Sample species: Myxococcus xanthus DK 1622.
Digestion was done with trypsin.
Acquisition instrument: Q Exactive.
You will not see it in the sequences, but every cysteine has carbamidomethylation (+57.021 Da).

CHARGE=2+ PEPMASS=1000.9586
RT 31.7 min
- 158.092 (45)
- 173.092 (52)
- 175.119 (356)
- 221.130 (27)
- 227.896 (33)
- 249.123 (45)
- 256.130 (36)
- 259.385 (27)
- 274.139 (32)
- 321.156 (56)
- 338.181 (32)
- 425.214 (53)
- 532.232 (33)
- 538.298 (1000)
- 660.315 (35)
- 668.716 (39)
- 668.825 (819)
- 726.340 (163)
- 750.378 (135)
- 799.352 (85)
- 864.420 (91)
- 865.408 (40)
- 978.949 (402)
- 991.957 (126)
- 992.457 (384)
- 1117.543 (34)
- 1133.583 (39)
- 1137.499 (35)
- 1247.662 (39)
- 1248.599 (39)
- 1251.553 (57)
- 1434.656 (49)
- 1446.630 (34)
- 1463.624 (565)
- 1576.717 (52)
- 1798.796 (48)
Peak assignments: y(1) at 175.119, y(2) at 338.181, y(3) at 425.214, y(4) at 538.298, y(6) at 750.378, y(7) at 864.420, y(11)(2+) at 668.825, y(12)(2+) at 726.340, b(2) at 173.092, b(3) at 274.139, b(10) at 1137.499, b(11) at 1251.553, b(13) at 1463.624, b(14) at 1576.717, y(1)-NH3 at 158.092, y(2)-NH3 at 321.156, y(9)-NH3 at 1117.543, y(11)-NH3(2+) at 660.315, y(12)-NH3 at 1434.656, b(3)-H2O at 256.130, prec-H2O(2+) at 991.957, int. TF-CO at 221.130, int. TF at 249.123
Putative peptide: TATFEDAMNRNPDLSYR
Confidence: near certain, 99%
Modified residues: none; Elemental formula: C84H129N25O30S; Precursor error: -1.6 ppm; Intensity explained: 76%; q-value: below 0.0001; Protein: Uncharacterized protein (MXAN_3776, Q1D5W5); Location: 95-111; Taxon: Myxococcus xanthus